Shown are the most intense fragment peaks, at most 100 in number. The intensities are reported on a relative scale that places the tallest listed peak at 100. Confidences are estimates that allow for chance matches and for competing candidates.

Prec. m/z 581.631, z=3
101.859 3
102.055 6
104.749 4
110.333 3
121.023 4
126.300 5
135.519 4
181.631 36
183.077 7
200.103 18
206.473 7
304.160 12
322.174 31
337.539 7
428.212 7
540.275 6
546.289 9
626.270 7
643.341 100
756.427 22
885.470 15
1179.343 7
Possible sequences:
1. AQVESELTELPLEER [0.99]
Elemental formula: C74H123N19O29 | Measured neutral mass: 1741.871 Da | Cleavage: one end was not made by the enzyme
Fragment annotation: 102.055 immonium E; 183.077 b2-NH3; 200.103 b2; 304.160 y2; 322.174 y5 2+; 428.212 b4; 546.289 y4; 626.270 b6-H2O; 643.341 y5; 756.427 y6; 885.470 y7

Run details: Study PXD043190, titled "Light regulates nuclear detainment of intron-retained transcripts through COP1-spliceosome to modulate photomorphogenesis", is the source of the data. Taxonomy: Arabidopsis thaliana. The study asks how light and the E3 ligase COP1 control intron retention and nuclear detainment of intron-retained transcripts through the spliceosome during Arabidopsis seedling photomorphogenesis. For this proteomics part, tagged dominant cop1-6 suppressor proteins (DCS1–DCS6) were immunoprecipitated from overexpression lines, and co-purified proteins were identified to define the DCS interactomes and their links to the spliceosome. For digestion, trypsin was used. Which instrument and fragmentation? Orbitrap Fusion and HCD.